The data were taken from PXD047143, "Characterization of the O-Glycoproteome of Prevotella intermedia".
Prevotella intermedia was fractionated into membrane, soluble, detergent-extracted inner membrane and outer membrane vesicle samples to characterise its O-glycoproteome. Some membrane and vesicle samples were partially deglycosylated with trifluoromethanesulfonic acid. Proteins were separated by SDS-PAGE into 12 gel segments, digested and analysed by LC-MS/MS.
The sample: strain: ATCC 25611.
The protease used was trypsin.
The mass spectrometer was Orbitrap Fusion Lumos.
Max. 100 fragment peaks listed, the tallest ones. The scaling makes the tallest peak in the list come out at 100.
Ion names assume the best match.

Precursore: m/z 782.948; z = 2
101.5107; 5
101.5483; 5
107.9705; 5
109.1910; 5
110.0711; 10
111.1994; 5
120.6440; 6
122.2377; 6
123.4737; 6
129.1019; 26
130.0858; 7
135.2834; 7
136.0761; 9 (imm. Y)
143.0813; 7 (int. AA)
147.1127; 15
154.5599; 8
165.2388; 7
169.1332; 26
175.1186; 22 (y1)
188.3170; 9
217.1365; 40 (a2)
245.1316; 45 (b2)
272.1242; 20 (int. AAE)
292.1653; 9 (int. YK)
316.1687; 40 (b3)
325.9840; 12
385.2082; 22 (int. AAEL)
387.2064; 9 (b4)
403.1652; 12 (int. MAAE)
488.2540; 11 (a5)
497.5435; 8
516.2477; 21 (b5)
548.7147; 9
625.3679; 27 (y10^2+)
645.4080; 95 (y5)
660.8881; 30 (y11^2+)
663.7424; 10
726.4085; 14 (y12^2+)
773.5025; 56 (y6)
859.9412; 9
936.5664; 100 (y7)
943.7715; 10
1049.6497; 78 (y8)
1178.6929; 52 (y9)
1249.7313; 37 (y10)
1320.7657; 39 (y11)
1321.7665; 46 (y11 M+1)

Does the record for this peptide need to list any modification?
No, there is none to report.

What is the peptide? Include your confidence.
1) LMAAELYKPFIIR [0.99]